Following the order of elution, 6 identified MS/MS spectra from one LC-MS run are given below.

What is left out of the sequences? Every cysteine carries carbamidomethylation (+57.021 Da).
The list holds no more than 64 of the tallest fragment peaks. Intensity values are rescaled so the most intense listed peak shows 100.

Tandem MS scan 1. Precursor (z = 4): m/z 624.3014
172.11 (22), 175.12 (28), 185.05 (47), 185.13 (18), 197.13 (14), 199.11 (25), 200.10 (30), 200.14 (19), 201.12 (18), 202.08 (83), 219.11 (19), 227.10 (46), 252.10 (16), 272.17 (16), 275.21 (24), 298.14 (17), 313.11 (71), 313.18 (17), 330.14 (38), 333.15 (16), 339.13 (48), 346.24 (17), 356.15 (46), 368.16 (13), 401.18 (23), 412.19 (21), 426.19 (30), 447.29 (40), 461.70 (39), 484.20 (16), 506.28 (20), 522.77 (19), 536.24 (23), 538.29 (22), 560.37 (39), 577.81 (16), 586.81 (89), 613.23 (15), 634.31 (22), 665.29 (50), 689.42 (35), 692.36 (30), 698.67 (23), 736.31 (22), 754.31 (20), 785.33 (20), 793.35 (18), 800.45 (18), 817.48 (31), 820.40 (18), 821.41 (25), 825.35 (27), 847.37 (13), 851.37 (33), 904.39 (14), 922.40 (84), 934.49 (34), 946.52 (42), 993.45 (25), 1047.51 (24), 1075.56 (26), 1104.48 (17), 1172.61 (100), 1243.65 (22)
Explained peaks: y10 1172.61, y10²⁺ 586.81, b2 202.08, b3-NH3 313.11, int. PAETHE 665.29, b2-NH3 185.05, int. PE 227.10, int. PEE 356.15, y8 946.52, y4 447.29, y5 560.37, b3 330.14, y6 689.42, y7 817.48, int. QA 200.10, y9 1075.56, int. PE-CO 199.11, y2 275.21, y18²⁺ 1047.51, int. PAETH 536.24, y18³⁺ 698.67, b4 401.18, y9²⁺ 538.29, int. QA-CO 172.11, y11 1243.65, int. AK 200.14, y7-NH3 800.45, int. PAE 298.14, y3 346.24, y10-H2O²⁺ 577.81, int. PEEQ 484.20, int. ETH 368.16
Best match: SNQAPAETHEWAPEEQELTAKK (99%)
PTMs: none; Precursor error: -0.3 ppm; Source protein: Uncharacterized protein (PHATRDRAFT_49053, B7G9C2)

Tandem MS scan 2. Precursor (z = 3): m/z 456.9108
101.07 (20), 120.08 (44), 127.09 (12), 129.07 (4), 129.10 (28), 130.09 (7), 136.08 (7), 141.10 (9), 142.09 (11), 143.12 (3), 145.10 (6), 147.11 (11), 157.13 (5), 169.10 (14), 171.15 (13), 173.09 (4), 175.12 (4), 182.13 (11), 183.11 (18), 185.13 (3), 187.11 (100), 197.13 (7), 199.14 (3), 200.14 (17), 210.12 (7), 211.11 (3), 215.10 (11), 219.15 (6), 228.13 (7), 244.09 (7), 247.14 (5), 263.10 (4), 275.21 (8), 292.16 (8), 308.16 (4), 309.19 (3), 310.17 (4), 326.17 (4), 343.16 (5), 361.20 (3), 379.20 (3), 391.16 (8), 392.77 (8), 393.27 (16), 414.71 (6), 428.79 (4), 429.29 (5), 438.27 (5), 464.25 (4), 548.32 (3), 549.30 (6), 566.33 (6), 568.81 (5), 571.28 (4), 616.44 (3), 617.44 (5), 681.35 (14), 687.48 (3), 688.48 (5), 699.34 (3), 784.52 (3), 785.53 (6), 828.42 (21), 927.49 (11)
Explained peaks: a2 187.11, imm(F) 120.08, y1-H2O 129.10, y6 828.42, imm(Q) 101.07, int. VQ-CO 200.14, y5 681.35, int. VV-CO 171.15, y1 147.11, y7 927.49, b2 215.10, y2 275.21, int. FDQ 391.16, int. YK 292.16, y1-NH3 130.09, imm(Y) 136.08, int. VQ 228.13, int. DQ 244.09, y6²⁺ 414.71, y4 566.33, int. VF-CO 219.15, y4-NH3 549.30, b3 343.16, y3 438.27, int. VF 247.14, y9-H2O²⁺ 568.81, y7²⁺ 464.25, int. FD 263.10, int. VV 199.14, y4-H2O 548.32
Best match: DVQVVFDQYKK (99%)
PTMs: none; Precursor error: +1.5 ppm; Source protein: Fructose-1,6-bisphosphatase, cytosolic (PTTT1_LOCUS35815, A0A8J9SRN0)

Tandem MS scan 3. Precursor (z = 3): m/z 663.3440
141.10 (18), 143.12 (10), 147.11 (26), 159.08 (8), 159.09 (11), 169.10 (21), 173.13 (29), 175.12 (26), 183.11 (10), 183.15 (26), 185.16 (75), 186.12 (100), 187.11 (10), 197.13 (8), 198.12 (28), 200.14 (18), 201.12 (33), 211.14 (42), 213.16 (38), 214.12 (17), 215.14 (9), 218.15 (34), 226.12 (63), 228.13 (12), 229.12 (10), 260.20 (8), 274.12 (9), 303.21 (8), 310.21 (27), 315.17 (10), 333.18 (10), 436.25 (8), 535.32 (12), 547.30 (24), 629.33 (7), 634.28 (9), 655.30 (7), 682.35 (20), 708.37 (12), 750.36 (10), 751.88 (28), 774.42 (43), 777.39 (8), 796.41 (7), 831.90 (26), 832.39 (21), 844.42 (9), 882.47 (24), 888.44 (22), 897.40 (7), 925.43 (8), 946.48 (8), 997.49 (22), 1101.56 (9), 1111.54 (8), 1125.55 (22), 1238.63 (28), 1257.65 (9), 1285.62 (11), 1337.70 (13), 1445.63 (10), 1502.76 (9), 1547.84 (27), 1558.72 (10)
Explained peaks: a2 185.16, b2 213.16, y2 218.15, y2-NH3 201.12, y14²⁺ 751.88, y15²⁺ 831.90, y1 147.11, y16²⁺ 888.44, y2-H2O 200.14, y13²⁺ 708.37, int. AGV 228.13, imm(W) 159.09, y3-H2O 315.17, y3 333.18, y14 1502.76, y5 634.28, y7 844.42, y11 1257.65, y9 1101.56, y11²⁺ 629.33
Best match: VILCSSAGVTRPIWDDAK (90%)
PTMs: only the fixed ones; Precursor error: -4.8 ppm; Source protein: NAD(P)-binding domain-containing protein (PTTT1_LOCUS2834, A0A8J9WZL5)
Probable second peptide in the scan: NVPQPLVLQDSLSYERK (3+, m/z 662.69): b2 214.12, y2 303.21, y5 682.35, y7 882.47, y8 997.49, y9 1125.55, y10 1238.63, y11 1337.70, y13 1547.84

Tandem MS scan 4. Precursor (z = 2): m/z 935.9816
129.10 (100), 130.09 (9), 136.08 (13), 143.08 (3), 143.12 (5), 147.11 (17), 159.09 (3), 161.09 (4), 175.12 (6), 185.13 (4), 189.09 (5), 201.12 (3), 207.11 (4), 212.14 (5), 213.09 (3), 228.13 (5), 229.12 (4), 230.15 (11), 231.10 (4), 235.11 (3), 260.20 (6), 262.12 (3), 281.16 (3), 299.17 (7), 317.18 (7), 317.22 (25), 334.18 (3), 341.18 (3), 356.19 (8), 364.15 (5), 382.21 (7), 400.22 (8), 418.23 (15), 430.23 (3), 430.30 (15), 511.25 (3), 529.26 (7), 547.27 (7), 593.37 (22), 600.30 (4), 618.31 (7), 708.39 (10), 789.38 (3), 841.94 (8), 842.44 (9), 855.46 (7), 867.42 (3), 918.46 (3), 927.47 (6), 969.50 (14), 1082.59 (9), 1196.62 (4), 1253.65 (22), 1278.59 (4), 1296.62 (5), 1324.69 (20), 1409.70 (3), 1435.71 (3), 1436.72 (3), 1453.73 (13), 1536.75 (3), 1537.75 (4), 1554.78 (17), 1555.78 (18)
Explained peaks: y1-H2O 129.10, y3 317.22, y5 593.37, y11 1253.65, y12 1324.69, y14 M+1 1555.78, y14 1554.78, y1 147.11, y4 430.30, b4 418.23, y8 969.50, imm(Y) 136.08, y13 1453.73, int. TK 230.15, y6 708.39, y9 1082.59, y1-NH3 130.09, y15²⁺ M+1 842.44, int. AGNL 356.19, y15²⁺ 841.94, b4-H2O 400.22, y7 855.46, b3 317.18, b5-H2O 529.26, b6 618.31, b5 547.27, b3-H2O 299.17, y2 260.20, parent-NH3²⁺ 927.47, int. TK-H2O 212.14, b2 189.09, int. NL 228.13, b12 1278.59, y14-NH3 1537.75, a2 161.09, y10 1196.62, int. TE 231.10, b6-H2O 600.30, y13-H2O M+1 1436.72, int. KTEA 430.23, int. YLG 334.18, int. TE-H2O 213.09, b8 789.38, int. NF 262.12, y13-H2O 1435.71
Best match: STKTEAGNLNFDYLGLK (99%)
PTMs: none; Precursor error: +0.8 ppm; Source protein: Chlorophyll a-b binding protein, chloroplastic (PTTT1_LOCUS40179, A0A8J9X6J9)

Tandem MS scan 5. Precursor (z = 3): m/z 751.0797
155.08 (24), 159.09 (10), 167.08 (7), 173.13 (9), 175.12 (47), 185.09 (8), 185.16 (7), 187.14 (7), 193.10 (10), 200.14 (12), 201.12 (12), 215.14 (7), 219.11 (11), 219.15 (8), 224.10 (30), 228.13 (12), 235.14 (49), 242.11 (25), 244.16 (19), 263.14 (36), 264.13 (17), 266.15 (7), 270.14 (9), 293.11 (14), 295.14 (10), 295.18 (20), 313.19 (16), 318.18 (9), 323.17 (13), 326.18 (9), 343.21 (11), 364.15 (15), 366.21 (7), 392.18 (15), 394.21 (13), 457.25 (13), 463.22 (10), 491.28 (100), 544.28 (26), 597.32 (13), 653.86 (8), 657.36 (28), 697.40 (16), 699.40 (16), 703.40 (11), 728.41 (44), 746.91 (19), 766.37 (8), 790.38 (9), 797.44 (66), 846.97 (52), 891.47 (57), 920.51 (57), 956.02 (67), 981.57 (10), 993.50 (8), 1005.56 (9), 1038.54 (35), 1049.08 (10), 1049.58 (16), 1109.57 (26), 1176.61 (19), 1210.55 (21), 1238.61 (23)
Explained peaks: y8²⁺ 491.28, y17²⁺ 956.02, y14²⁺ 797.44, y16²⁺ 920.51, y15²⁺ 846.97, y1 175.12, b3-H2O 224.10, b3 242.11, b2 155.08, y10-NH3 1176.61, y13²⁺ 746.91, y19²⁺ M+1 1049.58, y6 697.40, b5-H2O 394.21, y10²⁺ 597.32, b4-H2O 323.17, int. VT 201.12, int. AF 219.11, y12²⁺ 703.40, y8 981.57, y19²⁺ 1049.08, int. VAF 318.18, int. VT-CO 173.13, y18²⁺ 1005.56, int. PS 185.09, y11²⁺ 653.86, int. PS-H2O 167.08
Best match: GPSVAFVTSVLPDQRPSPQIR (99%)
PTMs: none; Precursor error: +2.3 ppm; Source protein: Serine protease (PHATRDRAFT_49223, B7G9W1)
Probable second peptide in the scan: VYEAFYALSNPAR (2+, m/z 750.88): b2 263.14, y3 343.21, b3 392.18, y4 457.25, b4 463.22, y5 544.28, y6 657.36, y7 728.41, y8 891.47, y9 1038.54, y10 1109.57, y11 1238.61

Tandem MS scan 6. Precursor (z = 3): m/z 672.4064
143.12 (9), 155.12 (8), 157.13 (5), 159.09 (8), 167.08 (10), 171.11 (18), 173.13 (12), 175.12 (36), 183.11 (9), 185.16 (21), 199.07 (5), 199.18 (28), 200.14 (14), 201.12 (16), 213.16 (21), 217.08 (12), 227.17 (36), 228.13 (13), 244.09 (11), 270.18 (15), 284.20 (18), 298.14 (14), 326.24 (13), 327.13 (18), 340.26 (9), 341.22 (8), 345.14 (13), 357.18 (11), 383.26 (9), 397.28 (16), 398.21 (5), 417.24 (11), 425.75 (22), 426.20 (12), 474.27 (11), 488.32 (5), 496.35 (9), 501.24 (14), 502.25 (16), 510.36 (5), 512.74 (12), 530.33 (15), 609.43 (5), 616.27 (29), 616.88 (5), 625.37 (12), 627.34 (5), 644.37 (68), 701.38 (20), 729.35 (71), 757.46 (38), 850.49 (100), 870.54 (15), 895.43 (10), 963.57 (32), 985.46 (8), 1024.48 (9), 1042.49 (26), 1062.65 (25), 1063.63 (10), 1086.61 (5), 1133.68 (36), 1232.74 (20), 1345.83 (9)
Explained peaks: y7 850.49, y10 1133.68, y1 175.12, y8 963.57, y9 1062.65, y7²⁺ 425.75, y11 1232.74, int. IVA 284.20, b4-H2O 327.13, int. LIVA 397.28, int. VAV 270.18, int. VLL 326.24, b4 345.14, y5 625.37, b5-H2O 426.20, b3 244.09, int. LLI 340.26, int. IVAV 383.26, y12 1345.83, y4 488.32, y11²⁺ 616.88
Best match: GADTVLLIVAVLPQHVLTR (99%)
PTMs: none; Precursor error: +1.7 ppm; Source protein: indole-3-glycerol-phosphate synthase (PTTT1_LOCUS55179, A0A8J9X7X3)

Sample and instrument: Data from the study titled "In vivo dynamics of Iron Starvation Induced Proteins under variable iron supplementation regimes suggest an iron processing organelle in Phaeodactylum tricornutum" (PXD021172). Sample organism: Phaeodactylum tricornutum. Sample details: material: cells. Proteolysis was carried out with trypsin. Acquisition was done on Q Exactive Plus.